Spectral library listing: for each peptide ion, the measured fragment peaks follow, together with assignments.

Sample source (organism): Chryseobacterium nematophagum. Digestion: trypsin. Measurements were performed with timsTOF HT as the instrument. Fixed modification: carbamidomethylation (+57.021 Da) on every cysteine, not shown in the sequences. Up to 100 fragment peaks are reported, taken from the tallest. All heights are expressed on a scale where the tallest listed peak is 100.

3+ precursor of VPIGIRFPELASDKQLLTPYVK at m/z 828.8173
403.229  1
506.301  5 "y4"
525.268  1
700.396  2
720.425  2
720.433  1 "y6"
795.795  2 "y21 3+"
815.502  2 "y7-H2O"
819.415  2
819.441  1
823.433  1
826.945  2
887.422  1
961.574  2 "y8"
993.045  1
1019.483  1
1019.501  2
1089.676  3 "y9"
1093.593  3
1105.631  1 "b10-NH3"
1120.635  2
1169.672  1 "b21 2+"
1213.684  3
1222.628  1
1395.756  2 "b13"
1475.847  2 "y13"
1475.860  1
1524.884  2
1526.741  1
1540.876  1
1598.838  1
1633.911  1 "b15-H2O"
1639.832  2
1651.920  2 "b15"
1651.927  2
1654.805  1
1654.861  2
1654.897  2
1656.750  1
1656.798  1
1656.857  3
1668.850  1
1765.014  3 "b16"
1878.079  4 "b17"
1944.998  2
1961.143  2 "b18-H2O"
1981.160  1
1986.092  5
2075.164  1
2096.123  1
2174.217  2
2190.197  1
2239.253  3 "b20"
2288.286  2 "y20"
2338.289  1
2338.317  2 "b21"
2367.334  1 "y21-H2O"
2385.367  9 "y21"
2388.376  1
2466.410  6
2484.429  100 "precursor"
2489.442  2
Estimated probability: 99%

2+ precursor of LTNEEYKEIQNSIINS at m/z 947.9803
228.136  4
333.172  7 "y3"
533.299  4 "y5"
540.291  5
586.277  4
647.334  8 "y6"
708.320  3
708.334  5
715.862  3
725.874  4
726.360  6
750.327  11 "b6"
750.345  4
760.367  4
761.338  4
762.870  9
767.387  8
772.884  14 "b13-H2O 2+"
774.375  7
774.393  15
780.415  9
793.381  4
805.369  4
813.437  7
814.395  8
829.923  4 "b14-NH3 2+"
833.427  5
838.376  7
874.401  3
878.423  5 "b7"
911.453  4
915.944  6
917.452  4
931.456  6
934.429  4
938.935  5
938.980  10 "precursor-H2O 2+"
939.389  5
940.451  5
963.521  3
965.456  4
1007.472  7 "b8"
1018.535  4
1039.009  4
1088.600  4
1089.599  4
1120.548  8 "b9"
1120.556  10
1212.629  5
1248.589  10
1248.619  9 "b10"
1287.628  5
1308.664  4 "y11"
1336.594  6
1362.638  8 "b11"
1398.710  5
1414.645  8
1421.703  4
1431.676  66 "b12-H2O"
1449.686  53 "b12"
1512.754  6
1515.718  8
1518.736  6
1526.744  14
1528.782  5
1534.774  16 "a13"
1534.785  10
1544.822  3
1546.762  15
1562.748  4
1562.772  29 "b13"
1562.781  6
1580.847  6
1598.722  3
1636.796  4
1649.883  4
1650.785  7
1658.825  12 "b14-NH3"
1667.854  4
1674.741  5
1675.862  25 "b14"
1690.785  5
1704.801  4
1732.804  4
1738.802  4
1762.851  4
1789.906  16 "b15"
1791.865  6
1796.853  9
1832.917  8
1834.854  4
1851.842  5
1859.892  7
1876.918  51
1893.871  100
1894.814  32
1896.554  5
1896.885  58
1897.810  14
1897.967  45
Estimated probability: 99%